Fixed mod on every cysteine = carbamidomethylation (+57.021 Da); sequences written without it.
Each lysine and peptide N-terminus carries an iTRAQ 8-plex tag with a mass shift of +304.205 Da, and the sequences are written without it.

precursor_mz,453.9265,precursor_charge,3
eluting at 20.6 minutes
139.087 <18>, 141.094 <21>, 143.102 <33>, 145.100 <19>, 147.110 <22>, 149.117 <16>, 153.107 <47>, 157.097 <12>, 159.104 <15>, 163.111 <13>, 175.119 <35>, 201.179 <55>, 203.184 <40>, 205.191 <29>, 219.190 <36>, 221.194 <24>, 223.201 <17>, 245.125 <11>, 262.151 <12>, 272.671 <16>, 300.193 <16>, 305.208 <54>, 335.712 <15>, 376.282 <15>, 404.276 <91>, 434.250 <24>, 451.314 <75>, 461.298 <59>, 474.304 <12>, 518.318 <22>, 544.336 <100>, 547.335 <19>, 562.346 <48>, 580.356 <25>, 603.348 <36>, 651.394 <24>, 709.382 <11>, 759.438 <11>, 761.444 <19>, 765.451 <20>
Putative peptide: VGTM(ox)AEK
Match confidence: very high
Mods: oxidation on M4
Backbone bonds with an ion: 6 of 6
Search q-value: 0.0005
Observed mass: 1358.758 Da
Ion assignments:
| m/z | ion |
|---|---|
| 305.208 | cleaved tag |
| 376.282 | a1 |
| 404.276 | b1 |
| 451.314 | y1 |
| 461.298 | b2 |
| 544.336 | b3-H2O |
| 562.346 | b3 |
| 580.356 | y2 |
| 651.394 | y3 |
| 709.382 | b4 |

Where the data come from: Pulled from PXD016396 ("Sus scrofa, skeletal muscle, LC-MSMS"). Organism(s): Sus scrofa domesticus. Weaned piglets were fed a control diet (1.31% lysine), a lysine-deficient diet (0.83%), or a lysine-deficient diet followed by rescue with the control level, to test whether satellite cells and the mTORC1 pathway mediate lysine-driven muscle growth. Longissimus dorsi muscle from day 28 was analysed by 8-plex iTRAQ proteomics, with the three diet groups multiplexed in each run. Sample details: run type: fraction series; strain: Duroc x Landrace x Large White crossbred; material: longissimus dorsi skeletal muscle; multiplexed diets: control (1.31% lysine), lysine deficiency (0.83% lysine), lysine rescue, pooled reference; fraction: 10. Digested with trypsin. Run on Orbitrap Fusion, fragmented with HCD.